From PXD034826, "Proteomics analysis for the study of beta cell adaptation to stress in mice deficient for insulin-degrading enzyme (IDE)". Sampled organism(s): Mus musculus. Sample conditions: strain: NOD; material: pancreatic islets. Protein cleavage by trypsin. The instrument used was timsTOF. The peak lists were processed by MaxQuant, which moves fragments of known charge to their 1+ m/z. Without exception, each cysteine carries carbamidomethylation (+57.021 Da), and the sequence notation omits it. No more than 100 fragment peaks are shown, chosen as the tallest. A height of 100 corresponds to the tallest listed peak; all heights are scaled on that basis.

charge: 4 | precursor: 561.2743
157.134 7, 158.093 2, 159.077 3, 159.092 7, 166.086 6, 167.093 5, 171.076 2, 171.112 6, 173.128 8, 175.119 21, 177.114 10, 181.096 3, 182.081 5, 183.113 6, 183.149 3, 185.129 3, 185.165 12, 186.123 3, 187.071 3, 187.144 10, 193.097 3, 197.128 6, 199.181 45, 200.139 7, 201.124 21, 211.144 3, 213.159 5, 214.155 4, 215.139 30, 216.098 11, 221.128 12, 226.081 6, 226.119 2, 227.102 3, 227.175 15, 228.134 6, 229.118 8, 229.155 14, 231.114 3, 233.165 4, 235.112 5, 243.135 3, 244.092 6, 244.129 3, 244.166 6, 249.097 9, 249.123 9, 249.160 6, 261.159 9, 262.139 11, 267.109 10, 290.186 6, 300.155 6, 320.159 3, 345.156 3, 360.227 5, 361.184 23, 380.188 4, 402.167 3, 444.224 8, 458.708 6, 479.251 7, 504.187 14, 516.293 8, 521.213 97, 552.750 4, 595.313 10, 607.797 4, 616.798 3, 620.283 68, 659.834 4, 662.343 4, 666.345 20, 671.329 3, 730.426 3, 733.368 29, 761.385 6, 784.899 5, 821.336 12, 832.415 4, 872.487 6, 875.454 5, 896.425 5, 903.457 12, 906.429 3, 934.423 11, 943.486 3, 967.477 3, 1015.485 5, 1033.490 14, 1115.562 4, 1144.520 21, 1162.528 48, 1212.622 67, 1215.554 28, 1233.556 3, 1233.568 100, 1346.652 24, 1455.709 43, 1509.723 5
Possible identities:
* Q(+0.98)HLCGSHLVEALYLVCGER | very strong, 98%
Modified residues: deamidation on Q1; Formula: C96H152N28O30S2; Theoretical neutral mass: 2241.0671 Da; Share of listed intensity explained: 53%; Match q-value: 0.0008; Protein match: Insulin-2 (Ins2, P01326); Location: 28-46; Species: Mus musculus; Neutral mass: 2241.068 Da; Residues the ladder does not order: Q1-H2, C4-H7, G17-E18
Annotation:
157.134	int. AL-CO
158.093	y1-NH3
159.077	int. GE-CO
175.119	y1
181.096	y3 2+
185.129	int. AL
185.165	int. LV-CO
187.071	int. GE
201.124	int. VE-CO
213.159	int. LV
229.118	int. VE
249.097	b2-H2O
267.109	b2
300.155	int. VEA
361.184	y3
380.188	b3
402.167	b7-H2O 2+
458.708	b8-H2O 2+
504.187	y4-NH3
521.213	y4
620.283	y5
733.368	y6
821.336	b7
896.425	y7
906.429	a8
934.423	b8
1015.485	b9-H2O
1033.490	b9
1144.520	b10-H2O
1162.528	b10
1215.554	b11-H2O
1233.568	b11
1346.652	b12
1509.723	b13